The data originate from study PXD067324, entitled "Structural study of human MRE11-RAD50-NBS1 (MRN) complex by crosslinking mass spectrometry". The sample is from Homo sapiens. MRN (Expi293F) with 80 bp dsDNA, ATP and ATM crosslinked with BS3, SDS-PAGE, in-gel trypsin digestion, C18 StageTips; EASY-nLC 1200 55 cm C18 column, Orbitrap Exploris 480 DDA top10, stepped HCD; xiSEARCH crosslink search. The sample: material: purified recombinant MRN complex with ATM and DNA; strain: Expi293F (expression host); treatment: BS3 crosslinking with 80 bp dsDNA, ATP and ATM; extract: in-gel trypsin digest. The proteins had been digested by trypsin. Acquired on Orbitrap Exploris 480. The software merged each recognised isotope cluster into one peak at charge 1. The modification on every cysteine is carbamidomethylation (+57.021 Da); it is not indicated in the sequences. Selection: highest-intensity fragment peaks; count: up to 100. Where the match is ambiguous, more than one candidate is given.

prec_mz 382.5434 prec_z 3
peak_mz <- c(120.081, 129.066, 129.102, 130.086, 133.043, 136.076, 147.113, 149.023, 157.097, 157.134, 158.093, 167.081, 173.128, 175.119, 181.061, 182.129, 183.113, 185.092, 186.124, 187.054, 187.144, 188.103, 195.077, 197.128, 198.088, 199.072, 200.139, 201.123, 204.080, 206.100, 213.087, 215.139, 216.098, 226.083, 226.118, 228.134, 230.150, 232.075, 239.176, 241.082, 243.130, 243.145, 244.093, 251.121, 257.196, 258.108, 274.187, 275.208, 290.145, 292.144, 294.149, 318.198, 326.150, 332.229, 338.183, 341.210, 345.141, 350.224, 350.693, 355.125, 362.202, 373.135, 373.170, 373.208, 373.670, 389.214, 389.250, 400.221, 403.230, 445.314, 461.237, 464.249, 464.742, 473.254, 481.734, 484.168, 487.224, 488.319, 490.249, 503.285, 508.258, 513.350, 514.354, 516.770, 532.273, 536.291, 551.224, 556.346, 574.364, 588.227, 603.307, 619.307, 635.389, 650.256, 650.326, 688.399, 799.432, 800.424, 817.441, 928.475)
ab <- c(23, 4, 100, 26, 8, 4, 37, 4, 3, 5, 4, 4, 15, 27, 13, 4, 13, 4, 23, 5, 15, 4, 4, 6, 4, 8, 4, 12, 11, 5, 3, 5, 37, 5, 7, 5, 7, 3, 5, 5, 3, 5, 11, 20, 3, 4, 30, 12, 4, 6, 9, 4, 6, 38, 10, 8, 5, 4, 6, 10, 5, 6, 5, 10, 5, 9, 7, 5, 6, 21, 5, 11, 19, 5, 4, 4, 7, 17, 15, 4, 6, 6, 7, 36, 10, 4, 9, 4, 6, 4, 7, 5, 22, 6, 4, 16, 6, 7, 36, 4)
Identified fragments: {"y1": 147.113, "y2": 275.208, "y3": 332.229, "y4": 445.314, "y6": 688.399, "y7": 817.441, "y8^2+": 473.254, "y9^2+": 516.770, "b2": 201.123, "y1-H2O": 129.102, "y1-NH3": 130.086, "y2-H2O": 257.196, "y5-H2O": 556.346, "y7-H2O": 799.432, "y7-H2O^2+": 400.221, "y8-NH3": 928.475, "y8-H2O^2+": 464.249, "y8-NH3^2+": 464.742, "y9-NH3^2+": 508.258, "b2-H2O": 183.113, "a2": 173.128, "internal-SQE": 345.141, "internal-ENE-H2O": 355.125, "internal-ENE": 373.135}
Proposed peptides:
- ISQENEIGKK [near certain, 99%]
From protein: Nibrin (NBN, O60934)
Species: Homo sapiens
Precursor neutral mass: 1144.608 Da